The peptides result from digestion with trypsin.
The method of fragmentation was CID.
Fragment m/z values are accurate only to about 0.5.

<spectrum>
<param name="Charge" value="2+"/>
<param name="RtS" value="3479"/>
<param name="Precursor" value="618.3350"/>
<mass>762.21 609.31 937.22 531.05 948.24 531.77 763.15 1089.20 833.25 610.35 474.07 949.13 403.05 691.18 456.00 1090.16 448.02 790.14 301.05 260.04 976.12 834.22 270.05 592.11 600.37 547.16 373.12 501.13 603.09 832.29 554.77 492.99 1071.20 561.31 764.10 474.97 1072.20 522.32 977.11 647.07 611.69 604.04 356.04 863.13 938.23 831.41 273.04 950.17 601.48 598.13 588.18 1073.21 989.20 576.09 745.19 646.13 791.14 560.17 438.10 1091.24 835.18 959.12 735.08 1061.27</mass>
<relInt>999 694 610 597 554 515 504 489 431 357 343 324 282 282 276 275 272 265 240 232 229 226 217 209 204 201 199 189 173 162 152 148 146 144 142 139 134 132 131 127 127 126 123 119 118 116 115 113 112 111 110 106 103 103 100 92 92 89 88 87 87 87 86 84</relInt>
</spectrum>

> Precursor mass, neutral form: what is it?
Computed: 1234.655 Da. Method: (m/z − 1.00728) × 2.

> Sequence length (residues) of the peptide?
Its length is 11 residues.

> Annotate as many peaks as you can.
373.12 → y3
501.13 → y4
762.21 → y6
833.25 → y7
948.24 → y8
1061.27 → y9
531.05 → y9^2
403.05 → b4
474.07 → b5
735.08 → b7
863.13 → b8
976.12 → b9
1089.20 → b10
356.04 → y3-NH3
598.13 → y5-NH3
745.19 → y6-NH3
270.05 → b3-H2O
456.00 → b5-H2O
603.09 → b6-H2O
260.04 → y2 or a3
609.31 → precursor-H2O^2
474.97 → b5 13C
763.15 → y6 13C
834.22 → y7 13C
949.13 → y8 13C
977.11 → b9 13C
1090.16 → b10 13C

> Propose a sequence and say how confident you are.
{"SSLDAFNQIIK": "99%"}

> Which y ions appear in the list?
y3, y4, y6, y7, y8 and y9.